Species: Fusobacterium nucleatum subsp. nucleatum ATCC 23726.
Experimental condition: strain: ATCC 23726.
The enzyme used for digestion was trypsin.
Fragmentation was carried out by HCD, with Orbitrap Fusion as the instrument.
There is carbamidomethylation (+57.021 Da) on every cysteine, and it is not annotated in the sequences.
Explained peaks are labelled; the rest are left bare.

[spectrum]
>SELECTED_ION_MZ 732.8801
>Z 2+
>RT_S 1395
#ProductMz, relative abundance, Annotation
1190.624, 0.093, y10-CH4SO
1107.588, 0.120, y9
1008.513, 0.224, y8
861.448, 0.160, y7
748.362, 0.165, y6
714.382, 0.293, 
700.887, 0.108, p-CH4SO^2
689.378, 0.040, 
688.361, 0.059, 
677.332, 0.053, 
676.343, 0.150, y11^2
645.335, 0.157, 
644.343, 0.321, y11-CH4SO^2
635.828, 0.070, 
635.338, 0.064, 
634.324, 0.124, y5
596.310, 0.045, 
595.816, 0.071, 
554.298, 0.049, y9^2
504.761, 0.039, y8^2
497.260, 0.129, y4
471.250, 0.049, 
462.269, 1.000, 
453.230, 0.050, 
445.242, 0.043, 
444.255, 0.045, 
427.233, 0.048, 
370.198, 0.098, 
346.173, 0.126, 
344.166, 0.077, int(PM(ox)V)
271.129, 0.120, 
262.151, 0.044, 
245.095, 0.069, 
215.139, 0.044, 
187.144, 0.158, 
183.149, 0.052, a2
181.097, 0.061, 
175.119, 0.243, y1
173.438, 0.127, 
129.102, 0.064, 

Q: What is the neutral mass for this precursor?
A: 1463.746 Da [(m/z − 1.00728) × 2].

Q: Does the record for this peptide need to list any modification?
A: Yes, modified as follows: oxidation on M3.

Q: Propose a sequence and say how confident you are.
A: IPM(ox)VFLNHGQHR (0.99)